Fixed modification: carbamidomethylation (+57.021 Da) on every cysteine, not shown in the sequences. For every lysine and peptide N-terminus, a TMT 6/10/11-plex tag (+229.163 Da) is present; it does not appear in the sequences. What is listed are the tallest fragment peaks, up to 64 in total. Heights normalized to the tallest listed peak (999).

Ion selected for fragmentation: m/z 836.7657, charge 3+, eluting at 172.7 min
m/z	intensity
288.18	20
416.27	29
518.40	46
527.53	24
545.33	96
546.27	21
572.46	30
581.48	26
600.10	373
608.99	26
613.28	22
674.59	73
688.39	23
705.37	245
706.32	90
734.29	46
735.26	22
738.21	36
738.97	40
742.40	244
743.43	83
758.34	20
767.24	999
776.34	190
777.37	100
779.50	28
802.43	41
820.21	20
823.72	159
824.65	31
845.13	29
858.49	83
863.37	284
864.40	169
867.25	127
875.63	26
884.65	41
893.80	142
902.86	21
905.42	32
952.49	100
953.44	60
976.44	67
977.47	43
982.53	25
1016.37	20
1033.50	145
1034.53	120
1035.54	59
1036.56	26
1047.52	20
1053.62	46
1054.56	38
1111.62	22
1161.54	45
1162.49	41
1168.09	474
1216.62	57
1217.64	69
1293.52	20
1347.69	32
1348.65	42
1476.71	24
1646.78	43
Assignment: AAQLEPITYMQGLSACEQIR (prob. 99%)
Elemental formula: C105[13C]4H179N28[15N]O34S2 | Precursor error: +1.5 ppm | Explained intensity: 75% | Bond coverage: 15 of 19 | Protein match: Rho-related GTP-binding protein RhoF (RHOF, Q9HBH0) | Taxon: Homo sapiens
Fragment ions:
288.18 y2
416.27 y3
545.33 y4
705.37 y5
776.34 y6
863.37 y7
976.44 y8
1033.50 y9
1161.54 y10
581.48 y10²⁺
613.28 b4
742.40 b5
952.49 b7
1053.62 b8
1216.62 b9
1347.69 b10
767.24 b12²⁺
823.72 b13²⁺
867.25 b14²⁺
982.53 b16²⁺
1168.09 b19²⁺
893.80 b15-H2O²⁺ or b15-NH3²⁺
546.27 y4 iso1
706.32 y5 iso1
743.43 b5 iso1
777.37 y6 iso1
864.40 y7 iso1
953.44 b7 iso1
977.47 y8 iso1
1034.53 y9 iso1
1054.56 b8 iso1
1162.49 y10 iso1

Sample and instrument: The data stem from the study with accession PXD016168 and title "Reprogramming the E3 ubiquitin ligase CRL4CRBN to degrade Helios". Sample species: Homo sapiens. Experimental condition: run type: fraction series; strain: Jurkat; material: cells; health: T-cell acute lymphoblastic leukemia cell line; time: 4 hours; tmt channels: vehicle (DMSO) x3, ALV1 1 µM, ALV2 1 µM; fraction: 5. Digestion enzyme: trypsin. MS/MS on Orbitrap Fusion Lumos, fragmentation by CID. The fragment scans are low resolution (about ±0.5 m/z).